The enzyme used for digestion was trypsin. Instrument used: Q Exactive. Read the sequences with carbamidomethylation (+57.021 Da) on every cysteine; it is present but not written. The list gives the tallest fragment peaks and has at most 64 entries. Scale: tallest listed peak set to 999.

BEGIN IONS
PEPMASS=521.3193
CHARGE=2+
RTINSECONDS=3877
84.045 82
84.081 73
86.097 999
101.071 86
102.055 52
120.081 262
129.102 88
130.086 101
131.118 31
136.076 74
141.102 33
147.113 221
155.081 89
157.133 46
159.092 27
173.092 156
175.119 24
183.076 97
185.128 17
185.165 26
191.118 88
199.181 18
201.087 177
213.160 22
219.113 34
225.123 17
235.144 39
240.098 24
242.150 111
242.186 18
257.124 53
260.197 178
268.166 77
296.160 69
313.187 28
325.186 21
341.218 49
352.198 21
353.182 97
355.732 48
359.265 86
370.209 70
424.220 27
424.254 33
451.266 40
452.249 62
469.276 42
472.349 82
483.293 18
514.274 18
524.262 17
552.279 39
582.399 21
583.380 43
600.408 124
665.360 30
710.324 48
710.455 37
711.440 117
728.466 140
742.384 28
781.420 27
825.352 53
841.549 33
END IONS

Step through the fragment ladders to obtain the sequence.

Precursor at m/z 521.3193 and 2+, hence neutral mass 1040.624 Da.

y series from the C-terminal end, starting value H2O + H+ (19.018):
y1 147.113: +128.095 = K
y2 260.197: +113.084 = L/I
y3 359.265: +99.068 = V
y4 472.349: +113.084 = L/I
y5 600.408: +128.059 = Q
y6 728.466: +128.058 = Q
y7 841.549: +113.083 = L/I
From the final y ion to the full peptide (MH+): 200.08 = a gap that may be A + E (this step gives no order)

Result: <gap 200.08>LQQLVLK, incomplete where a mass is shown. Mass does not tell L from I, so L stands for either.

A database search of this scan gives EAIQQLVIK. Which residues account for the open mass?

The gap of 200.08 is EA, calculated 200.080.
Its calculated mass is 1040.623 Da, and the precursor gives 1040.624.

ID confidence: 0.99
Peak labels: 86.097 L/I immonium, 147.113 y1, 260.197 y2, 201.087 b2, 173.092 a2, 728.466 y6, 600.408 y5, 711.440 y6-NH3, 242.150 internal IQ, 130.086 y1-NH3, 183.076 b2-H2O, 129.102 y1-H2O, 359.265 y3, 101.071 Q immonium, 472.349 y4, 84.045 E-H2O immonium, 84.081 K-NH3 immonium, 370.209 internal IQQ, 296.160 b3-H2O, 257.124 internal QQ, 102.055 a1, 341.218 internal QLV, 157.133 internal AI-CO, 583.380 y5-NH3, 469.276 internal QQLV, 552.279 b5-H2O, 841.549 y7, 665.360 b6-H2O, 313.187 internal AIQ, 424.220 b4-H2O, 185.165 internal LV-CO, 213.160 internal LV, 242.186 y2-H2O, 483.293 internal IQQL, 185.128 internal AI